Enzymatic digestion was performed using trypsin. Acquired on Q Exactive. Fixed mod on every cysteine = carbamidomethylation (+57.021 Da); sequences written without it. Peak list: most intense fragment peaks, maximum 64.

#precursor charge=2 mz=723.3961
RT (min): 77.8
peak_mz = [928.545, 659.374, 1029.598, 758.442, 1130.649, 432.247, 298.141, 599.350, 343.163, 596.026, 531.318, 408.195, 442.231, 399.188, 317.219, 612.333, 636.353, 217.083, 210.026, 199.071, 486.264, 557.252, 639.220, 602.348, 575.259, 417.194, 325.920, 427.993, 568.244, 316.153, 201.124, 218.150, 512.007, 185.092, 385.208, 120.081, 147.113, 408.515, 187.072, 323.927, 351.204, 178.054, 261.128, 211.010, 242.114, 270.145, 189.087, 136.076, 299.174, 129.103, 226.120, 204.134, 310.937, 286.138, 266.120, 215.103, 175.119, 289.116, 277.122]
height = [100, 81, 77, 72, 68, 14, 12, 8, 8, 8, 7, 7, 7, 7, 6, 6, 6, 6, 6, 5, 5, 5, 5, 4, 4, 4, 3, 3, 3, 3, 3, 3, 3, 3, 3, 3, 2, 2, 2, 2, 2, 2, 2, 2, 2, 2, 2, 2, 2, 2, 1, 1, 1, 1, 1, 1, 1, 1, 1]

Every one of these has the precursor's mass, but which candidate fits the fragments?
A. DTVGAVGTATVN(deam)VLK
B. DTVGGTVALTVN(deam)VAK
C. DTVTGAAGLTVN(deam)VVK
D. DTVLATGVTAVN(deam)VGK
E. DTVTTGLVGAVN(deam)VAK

Answer: E
Number of matched b and y ions: 4 for A, 8 for B, 6 for C, 5 for D and 15 for E.

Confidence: confident, 99%
Fragment assignments:
928.545 y10
659.374 y7
1029.598 y11
758.442 y8
1130.649 y12
432.247 y4
298.141 b3-H2O
343.163 int(GAVN(deam))
531.318 y5
399.188 b4-H2O
317.219 y3
217.083 b2
199.071 b2-H2O
557.252 b6-H2O
602.348 y6
575.259 b6
417.194 b4
316.153 b3
201.124 y2-NH3
218.150 y2
385.208 int(AVN(deam)V)
147.113 y1
189.087 a2
129.103 y1-H2O
286.138 int(AVN(deam))
215.103 int(VN(deam))